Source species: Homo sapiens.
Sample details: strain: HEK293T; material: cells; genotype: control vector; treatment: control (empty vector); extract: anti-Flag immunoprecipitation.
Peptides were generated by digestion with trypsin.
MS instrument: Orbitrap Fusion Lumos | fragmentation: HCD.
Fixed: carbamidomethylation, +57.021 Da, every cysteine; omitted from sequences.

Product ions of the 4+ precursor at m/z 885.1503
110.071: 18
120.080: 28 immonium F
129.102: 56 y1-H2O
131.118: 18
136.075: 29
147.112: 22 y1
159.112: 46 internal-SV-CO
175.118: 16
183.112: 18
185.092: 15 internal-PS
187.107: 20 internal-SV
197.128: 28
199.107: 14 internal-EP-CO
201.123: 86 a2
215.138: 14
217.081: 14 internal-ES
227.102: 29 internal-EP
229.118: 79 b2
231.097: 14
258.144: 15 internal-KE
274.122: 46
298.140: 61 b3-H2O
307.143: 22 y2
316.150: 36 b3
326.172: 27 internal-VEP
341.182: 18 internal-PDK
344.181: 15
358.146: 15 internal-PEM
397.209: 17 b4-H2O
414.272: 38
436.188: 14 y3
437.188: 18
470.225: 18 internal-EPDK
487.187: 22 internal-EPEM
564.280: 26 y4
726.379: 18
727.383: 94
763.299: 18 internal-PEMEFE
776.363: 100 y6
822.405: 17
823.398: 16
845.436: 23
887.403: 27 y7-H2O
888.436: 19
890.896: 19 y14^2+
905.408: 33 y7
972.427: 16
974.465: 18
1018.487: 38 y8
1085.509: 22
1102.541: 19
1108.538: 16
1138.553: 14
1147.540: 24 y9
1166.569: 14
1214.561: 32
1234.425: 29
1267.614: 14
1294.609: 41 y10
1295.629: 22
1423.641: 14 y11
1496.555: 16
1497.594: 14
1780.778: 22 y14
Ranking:
1) VESVEPSENEASKELEPEMEFEIEPDKECK | 90%
Molecular formula: C149H233N35O60S2
Monoisotopic mass: 3536.5698 Da
Bond coverage: 13 of 29
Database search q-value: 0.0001
Organism: Homo sapiens